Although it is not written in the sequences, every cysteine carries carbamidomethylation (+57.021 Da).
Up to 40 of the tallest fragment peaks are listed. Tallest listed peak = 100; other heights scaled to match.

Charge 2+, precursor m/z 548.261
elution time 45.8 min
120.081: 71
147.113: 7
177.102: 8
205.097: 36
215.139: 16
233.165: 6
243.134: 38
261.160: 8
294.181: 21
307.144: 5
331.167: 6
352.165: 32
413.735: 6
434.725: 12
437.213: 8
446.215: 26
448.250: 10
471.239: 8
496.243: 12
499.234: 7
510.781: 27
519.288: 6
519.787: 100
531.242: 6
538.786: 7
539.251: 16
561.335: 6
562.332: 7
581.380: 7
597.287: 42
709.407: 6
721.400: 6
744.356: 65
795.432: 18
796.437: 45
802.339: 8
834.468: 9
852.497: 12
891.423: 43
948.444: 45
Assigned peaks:
120.08  imm(F)
147.11  y1
177.10  a2
205.10  b2
294.18  y2
352.17  b3
437.21  y7-H2O++
446.22  y7++
471.24  a4
496.24  y4
499.23  b4
539.25  p-H2O++
597.29  y5
744.36  y6
802.34  b7
891.42  y7
948.44  y8
Assignment: FGFFTSDFK, near certain, 99%
Chemical formula: C55H70N10O14 | Intensity explained: 55% | Bond coverage: 7 of 8

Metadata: Conditions of this sample: run type: standard. Tandem mass spectra were obtained by HCD. Material: synthetic peptides.